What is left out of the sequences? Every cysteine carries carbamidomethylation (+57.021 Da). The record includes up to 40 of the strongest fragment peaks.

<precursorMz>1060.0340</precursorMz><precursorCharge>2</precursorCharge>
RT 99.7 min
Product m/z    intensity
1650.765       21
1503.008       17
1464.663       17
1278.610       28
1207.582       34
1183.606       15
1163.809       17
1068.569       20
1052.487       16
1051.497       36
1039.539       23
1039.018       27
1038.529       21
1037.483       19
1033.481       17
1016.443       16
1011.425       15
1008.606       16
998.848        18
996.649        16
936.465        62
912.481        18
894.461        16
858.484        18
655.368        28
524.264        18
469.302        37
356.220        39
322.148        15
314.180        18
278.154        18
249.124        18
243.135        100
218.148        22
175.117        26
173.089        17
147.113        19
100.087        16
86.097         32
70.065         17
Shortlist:
1. ELLIWDAAGVDPSGK[Carbamyl]WYR: probable, 90%
PTMs: carbamylation on K15
Elemental formula: C98H143N25O28
Calculated mass: 2118.0534 Da
Mass error: +0.0 ppm
Intensity explained: 57%
Bonds covered: 10 of 17
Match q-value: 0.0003
Neutral mass: 2118.053 Da
Fragment annotation: 70.065 (imm(P)) | 86.097 (imm(L/I)) | 175.117 (y1) | 243.135 (b2) | 356.220 (b3) | 469.302 (b4) | 524.264 (y3) | 894.461 (b8-H2O) | 912.481 (b8) | 936.465 (y7) | 1033.481 (y8-H2O) | 1051.497 (y8) | 1068.569 (b10) | 1183.606 (b11) | 1207.582 (y10) | 1278.610 (y11) | 1464.663 (y13) | 1650.765 (y14)

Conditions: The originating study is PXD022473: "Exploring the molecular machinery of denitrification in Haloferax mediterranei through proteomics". Origin (species): Haloferax mediterranei ATCC 33500. The sample: strain: R-4 (ATCC 33500); material: membrane fraction (detergent micelles); genotype: wild type; treatment: anaerobic with 50 mM nitrate (denitrifying); time: 6 days anaerobic incubation; medium: 20% salt water with 0.5% yeast extract; extract: Triton X-100 solubilised membrane proteins; method: reversed-phase peptide LC, positive ESI QTOF, Auto MS/MS. Proteins were digested with trypsin. Fragmentation mode: CID.